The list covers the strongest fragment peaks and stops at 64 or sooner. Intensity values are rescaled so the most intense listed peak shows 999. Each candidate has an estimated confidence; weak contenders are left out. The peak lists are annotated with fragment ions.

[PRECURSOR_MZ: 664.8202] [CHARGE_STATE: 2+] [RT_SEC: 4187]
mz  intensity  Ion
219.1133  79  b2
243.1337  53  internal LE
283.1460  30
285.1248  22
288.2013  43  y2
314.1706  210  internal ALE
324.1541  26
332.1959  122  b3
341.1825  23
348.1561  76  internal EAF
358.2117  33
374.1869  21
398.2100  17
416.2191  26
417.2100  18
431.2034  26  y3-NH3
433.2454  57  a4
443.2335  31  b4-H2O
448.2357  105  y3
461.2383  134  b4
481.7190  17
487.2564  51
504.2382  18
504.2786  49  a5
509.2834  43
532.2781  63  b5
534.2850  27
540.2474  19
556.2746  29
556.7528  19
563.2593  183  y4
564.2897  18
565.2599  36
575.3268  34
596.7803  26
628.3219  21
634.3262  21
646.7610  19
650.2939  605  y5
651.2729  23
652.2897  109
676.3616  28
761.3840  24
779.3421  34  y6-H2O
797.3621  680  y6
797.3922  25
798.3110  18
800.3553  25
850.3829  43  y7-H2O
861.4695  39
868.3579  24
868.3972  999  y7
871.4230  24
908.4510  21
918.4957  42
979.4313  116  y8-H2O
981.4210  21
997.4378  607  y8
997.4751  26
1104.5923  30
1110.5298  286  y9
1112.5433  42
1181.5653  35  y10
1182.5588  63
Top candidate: FALEAFSDC(+57.02)LR
Assignment confidence: 99%
Mods: carbamidomethylation on C9
Calculated mass: 1327.6231 Da
Mass error: +2.1 ppm
Matched intensity: 79%
Cleavages seen: 9 of 10
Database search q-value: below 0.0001
Precursor neutral mass: 1327.626 Da
Order not shown by the fragments: L10-R11

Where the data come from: Sample species: Adineta vaga. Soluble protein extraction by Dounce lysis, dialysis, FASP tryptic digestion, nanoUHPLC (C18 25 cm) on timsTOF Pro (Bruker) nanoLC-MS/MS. Proteins were digested with trypsin. Tandem mass spectra were obtained on timsTOF Pro.